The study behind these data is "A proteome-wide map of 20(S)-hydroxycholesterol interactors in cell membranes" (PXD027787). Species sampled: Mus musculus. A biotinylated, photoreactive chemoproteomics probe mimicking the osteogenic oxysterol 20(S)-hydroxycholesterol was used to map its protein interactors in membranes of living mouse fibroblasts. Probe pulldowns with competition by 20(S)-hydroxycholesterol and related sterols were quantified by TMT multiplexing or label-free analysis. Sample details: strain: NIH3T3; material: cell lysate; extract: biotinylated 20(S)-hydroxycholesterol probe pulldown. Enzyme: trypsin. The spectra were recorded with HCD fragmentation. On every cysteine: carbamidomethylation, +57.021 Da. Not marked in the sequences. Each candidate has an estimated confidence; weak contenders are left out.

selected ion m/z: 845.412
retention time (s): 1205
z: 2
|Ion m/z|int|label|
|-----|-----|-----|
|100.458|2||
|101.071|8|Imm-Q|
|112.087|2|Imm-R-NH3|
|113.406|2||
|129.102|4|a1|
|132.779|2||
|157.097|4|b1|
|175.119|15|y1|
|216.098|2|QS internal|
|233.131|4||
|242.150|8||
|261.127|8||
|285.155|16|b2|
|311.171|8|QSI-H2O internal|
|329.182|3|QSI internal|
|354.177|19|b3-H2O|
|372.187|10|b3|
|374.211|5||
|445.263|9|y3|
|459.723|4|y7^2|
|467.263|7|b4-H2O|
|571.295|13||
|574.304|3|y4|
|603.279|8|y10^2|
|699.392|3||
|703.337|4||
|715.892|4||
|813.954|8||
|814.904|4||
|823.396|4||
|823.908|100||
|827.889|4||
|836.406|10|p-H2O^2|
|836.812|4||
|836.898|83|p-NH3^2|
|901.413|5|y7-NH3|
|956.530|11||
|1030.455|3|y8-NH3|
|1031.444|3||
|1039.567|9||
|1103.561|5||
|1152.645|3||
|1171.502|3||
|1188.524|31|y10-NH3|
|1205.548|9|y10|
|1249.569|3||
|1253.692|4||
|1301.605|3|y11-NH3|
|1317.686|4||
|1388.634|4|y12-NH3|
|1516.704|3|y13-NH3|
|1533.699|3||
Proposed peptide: [Carbamyl]-LQSIGTENTEENRR
Probability: 0.90
Next best: -
Modifications: carbamylation on the N-terminus
Chemical formula: C66H112N24O28
Calculated mass: 1688.8078 Da
Backbone bonds with an ion: 8 of 13
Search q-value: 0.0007
Observed mass: 1688.809 Da
Stretches of unproven order: G5-E7, N8-E10, N12-R13